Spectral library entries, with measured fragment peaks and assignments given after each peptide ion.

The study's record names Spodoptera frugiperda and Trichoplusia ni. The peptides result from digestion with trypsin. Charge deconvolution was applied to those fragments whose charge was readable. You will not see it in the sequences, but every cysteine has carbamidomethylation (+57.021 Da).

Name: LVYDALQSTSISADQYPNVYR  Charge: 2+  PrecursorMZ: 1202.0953
  120.081(6%)
  129.102(6%)
  136.075(27%) "immonium Y"
  157.133(4%) "int AL-CO"
  175.119(29%) "y_1"
  185.128(11%) "int AL"
  185.165(33%) "a_2"
  187.071(5%) "int DA"
  201.123(5%) "int SI"
  212.102(8%) "int PN"
  213.159(28%) "b_2"
  239.175(6%)
  242.150(10%) "int LQ"
  263.139(5%) "int VY"
  272.171(11%)
  279.097(24%) "int YD"
  298.211(8%)
  300.155(27%) "int DAL"
  311.171(11%) "int PNV"
  313.186(7%) "int ALQ"
  338.181(23%) "y_2"
  350.134(48%) "int YDA"
  378.166(15%) "int VYD"
  399.223(19%)
  413.239(10%)
  417.215(4%)
  428.213(5%) "int DALQ"
  435.224(11%)
  437.253(5%) "y_3"
  445.239(6%)
  449.202(14%) "int VYDA"
  463.217(27%) "int YDAL"
  474.235(7%) "int YPNV"
  491.251(14%) "b_4"
  512.307(8%)
  517.266(11%)
  534.291(15%) "a_5"
  544.278(5%) "b_5-H2O"
  562.287(28%) "b_5"
  576.302(10%)
  591.278(6%)
  602.337(5%)
  631.316(15%) "y_5-NH3"
  648.345(100%) "y_5"
  675.371(11%) "b_6"
  811.409(31%) "y_6"
  922.441(12%) "y_7-NH3"
  939.466(76%) "y_7"
  1054.492(26%) "y_8"
  1125.529(22%) "y_9"
  1137.653(6%)
  1194.551(5%) "y_10-H2O"
  1212.562(100%) "y_10"
  1325.650(28%) "y_11"
  1412.678(41%) "y_12"
  1414.670(6%)
  1513.726(35%) "y_13"
  1582.749(6%) "y_14-H2O"
  1600.757(71%) "y_14"
  1710.810(4%) "y_15-H2O"
  1711.790(20%) "y_15-NH3"
  1728.814(30%) "y_15"
  1841.895(7%) "y_16"
  1842.914(10%) "y_16 isotope"
Est. probability: 99%

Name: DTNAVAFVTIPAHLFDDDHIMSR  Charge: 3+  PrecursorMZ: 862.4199
  110.071(22%) "immonium H"
  120.081(35%) "immonium F"
  126.055(5%)
  129.102(22%)
  130.086(8%)
  136.076(22%)
  147.112(14%)
  155.081(5%)
  157.097(7%)
  158.092(5%) "y_1-NH3"
  171.113(8%) "int AV"
  173.128(7%) "int VT-CO"
  175.119(21%) "y_1"
  183.149(8%) "int IP-CO"
  186.087(8%) "int NA"
  187.144(7%)
  199.071(8%) "b_2-H2O"
  201.086(5%)
  201.123(16%) "int VT"
  211.143(7%) "int IP"
  212.103(5%)
  216.098(6%) "int TN"
  217.082(8%) "b_2"
  217.133(7%)
  219.112(10%) "int AF"
  229.117(8%)
  239.104(6%)
  240.097(7%)
  242.150(10%) "int AVA"
  245.129(5%) "int IM"
  247.144(6%) "int FV"
  268.165(8%)
  272.124(6%)
  287.137(7%) "int TNA"
  302.149(10%)
  306.155(9%) "int PAH"
  313.114(11%) "b_3-H2O"
  318.180(10%) "int VAF"
  330.181(9%) "int FVT-H2O"
  331.124(23%) "b_3"
  348.191(7%) "int FVT"
  355.159(6%)
  401.217(20%)
  402.161(38%) "b_4"
  419.231(14%) "int AFVT"
  501.227(9%) "b_5"
  546.302(8%)
  559.251(7%)
  571.319(11%)
  643.335(32%) "y_5"
  702.350(6%)
  758.353(10%) "y_6"
  831.391(9%)
  873.384(10%) "y_7"
  930.461(11%)
  1065.559(14%)
  1095.655(10%)
  1102.573(5%)
  1135.481(21%) "y_9"
  1140.605(8%)
  1221.647(7%)
  1248.563(14%) "y_10"
  1385.624(18%) "y_11"
  1553.712(100%) "y_13"
Est. probability: 99%

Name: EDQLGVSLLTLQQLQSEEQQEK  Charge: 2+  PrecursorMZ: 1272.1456
  120.081(17%)
  129.102(27%) "y_1-H2O"
  130.087(12%) "y_1-NH3"
  136.076(60%)
  147.113(19%) "y_1"
  199.072(12%)
  201.123(11%) "int SL"
  227.067(13%) "b_2-H2O"
  240.098(17%) "int EQ-H2O"
  242.150(17%) "int QL"
  244.093(38%) "int DQ"
  257.124(11%) "int QQ"
  258.108(16%) "int EQ"
  258.146(22%) "y_2-H2O"
  276.155(17%) "y_2"
  300.155(11%)
  353.219(24%)
  355.125(80%) "b_3-H2O"
  362.134(14%)
  373.135(63%) "b_3"
  381.214(16%)
  386.208(16%) "y_3-H2O"
  387.190(16%) "y_3-NH3"
  404.215(18%) "y_3"
  414.197(12%) "int DQLG"
  423.187(14%)
  427.183(19%)
  440.214(12%)
  451.173(13%)
  468.203(21%)
  486.216(15%) "b_4"
  496.240(12%)
  514.262(17%) "y_4-H2O"
  515.249(31%) "y_4-NH3"
  525.230(59%) "b_5-H2O"
  532.273(29%) "y_4"
  543.240(24%) "b_5"
  624.296(33%) "b_6-H2O"
  642.309(41%) "b_6"
  650.346(12%)
  661.316(48%) "y_5"
  668.331(13%)
  693.319(13%)
  711.331(17%) "b_7-H2O"
  725.346(27%)
  790.356(33%) "y_6"
  824.422(13%) "b_8-H2O"
  877.390(100%) "y_7"
  988.430(41%) "y_8-NH3"
  1005.448(43%) "y_8"
  1118.533(60%) "y_9"
  1136.604(34%)
  1229.569(32%) "y_10-NH3"
  1246.592(36%) "y_10"
  1357.624(55%) "y_11-NH3"
  1374.655(47%) "y_11"
  1487.737(46%) "y_12"
  1570.768(13%) "y_13-H2O"
  1588.789(36%) "y_13"
  1589.776(42%)
  1701.864(22%) "y_14"
  1814.953(14%) "y_15"
  1901.997(17%) "y_16"
  1902.973(18%)
Est. probability: 99%

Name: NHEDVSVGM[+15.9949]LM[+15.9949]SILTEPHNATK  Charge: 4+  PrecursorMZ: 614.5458
  110.072(25%) "immonium H"
  120.081(11%)
  124.040(5%)
  129.103(12%) "y_1-H2O"
  130.050(6%)
  130.087(6%) "y_1-NH3"
  136.076(6%)
  147.077(46%)
  147.113(9%) "y_1"
  173.129(10%)
  175.119(8%)
  180.102(10%)
  186.088(3%)
  186.124(7%)
  188.038(4%)
  197.129(5%)
  199.181(12%)
  201.124(7%)
  205.064(9%)
  214.119(4%)
  215.139(10%)
  227.176(13%)
  233.165(4%)
  235.080(7%) "b_2-NH3"
  235.122(4%)
  243.134(78%)
  252.110(14%) "b_2"
  260.161(47%)
  261.127(4%)
  271.140(14%)
  316.096(19%)
  348.158(10%) "int LM[+15.9949]S"
  356.218(100%)
  367.197(4%)
  373.245(9%)
  381.152(4%) "b_3"
  384.223(7%)
  420.196(4%) "int PHNA"
  433.241(8%) "y_4"
  441.308(12%)
  469.303(10%)
  496.178(8%) "b_4"
  498.214(10%)
  569.304(5%)
  570.300(4%) "y_5"
  595.247(11%) "b_5"
  599.255(4%)
  664.267(16%) "b_6-H2O"
  667.354(45%) "y_6"
  682.277(11%) "b_6"
  760.303(10%)
  763.339(4%) "b_7-H2O"
  796.399(4%) "y_7"
  839.372(4%)
  891.347(11%)
  897.442(17%) "y_8"
  985.399(8%) "b_9"
  1010.529(13%) "y_9"
  1028.402(6%)
  1210.642(5%) "y_11"
  1490.627(6%)
  1561.669(5%)
  1625.631(4%)
  1674.728(12%)
Est. probability: 99%

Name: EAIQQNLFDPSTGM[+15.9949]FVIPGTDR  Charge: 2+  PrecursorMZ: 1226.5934
  110.071(4%)
  120.081(4%) "immonium F"
  129.102(3%)
  136.076(5%)
  146.092(2%)
  147.113(2%)
  175.119(18%) "y_1"
  197.129(2%)
  201.087(8%) "b_2"
  228.134(3%) "int NL"
  239.114(3%)
  240.097(4%)
  242.149(8%) "int IQ"
  243.108(3%) "int QN"
  253.093(2%)
  257.124(7%) "int QQ"
  268.164(4%) "int IPG"
  296.160(4%) "b_3-H2O"
  313.186(3%) "int AIQ"
  314.169(3%) "b_3"
  354.140(7%)
  356.192(3%) "int QNL"
  371.162(4%)
  424.217(3%) "b_4-H2O"
  439.233(3%)
  442.228(3%) "b_4"
  448.214(3%) "y_4"
  467.224(8%)
  484.251(3%) "int IQQN"
  485.237(4%)
  520.205(3%)
  527.258(3%) "y_5-H2O"
  528.236(5%) "y_5-NH3"
  538.252(2%)
  545.267(100%) "y_5"
  552.270(3%)
  570.291(3%) "b_5"
  591.238(6%)
  640.332(3%)
  658.351(19%) "y_6"
  666.321(2%) "b_6-H2O"
  667.304(4%) "b_6-NH3"
  684.330(3%) "b_6"
  728.335(2%)
  736.334(4%)
  757.417(4%) "y_7"
  779.401(7%) "b_7-H2O"
  847.417(3%)
  849.416(3%)
  904.489(4%) "y_8"
  926.460(3%)
  944.472(12%)
  1044.542(3%) "y_10-CH4SO"
  1108.532(3%)
  1145.593(3%) "y_11-CH4SO"
  1161.690(2%)
  1311.641(3%)
  1329.678(45%) "y_13-CH4SO"
  1393.676(23%) "y_13"
  1444.704(7%) "y_14-CH4SO"
  1508.698(5%) "y_14"
  1591.780(6%) "y_15-CH4SO"
  1655.778(3%) "y_15"
  1818.902(3%) "y_17-CH4SO"
Est. probability: 99%

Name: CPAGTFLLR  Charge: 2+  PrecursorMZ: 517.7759
  110.072(43%)
  115.087(11%)
  120.081(45%) "immonium F"
  129.102(65%)
  130.086(39%)
  133.043(34%) "a_1"
  136.076(27%)
  139.087(8%)
  141.102(19%)
  143.118(9%)
  147.113(72%)
  155.082(7%)
  158.092(15%) "y_1-NH3"
  159.092(16%)
  166.061(20%)
  169.097(13%)
  169.134(7%)
  171.113(14%)
  173.129(17%)
  175.119(100%) "y_1"
  183.056(12%)
  183.113(24%)
  185.165(35%)
  187.108(9%)
  197.128(8%)
  199.180(16%)
  200.139(8%)
  201.123(16%)
  207.125(9%)
  211.108(16%)
  213.069(16%)
  215.139(9%)
  216.134(11%)
  226.118(7%) "int PAG"
  228.134(15%)
  233.128(27%)
  235.119(29%)
  241.063(10%)
  246.181(14%)
  260.197(15%)
  271.176(17%) "y_2-NH3"
  286.151(13%)
  288.203(46%) "y_2"
  307.145(13%)
  329.126(13%) "b_3"
  402.246(23%)
  458.308(23%)
  545.341(44%)
  548.285(10%)
  548.356(11%) "y_4"
  624.310(12%)
  649.406(8%) "y_5"
  706.425(41%) "y_6"
  708.404(30%)
  715.410(9%)
  723.379(11%)
  777.463(56%) "y_7"
  787.439(9%)
  805.458(68%)
  809.374(8%)
  847.481(9%)
  874.515(24%) "y_8"
  963.405(11%)
  1016.532(14%)
Est. probability: 99%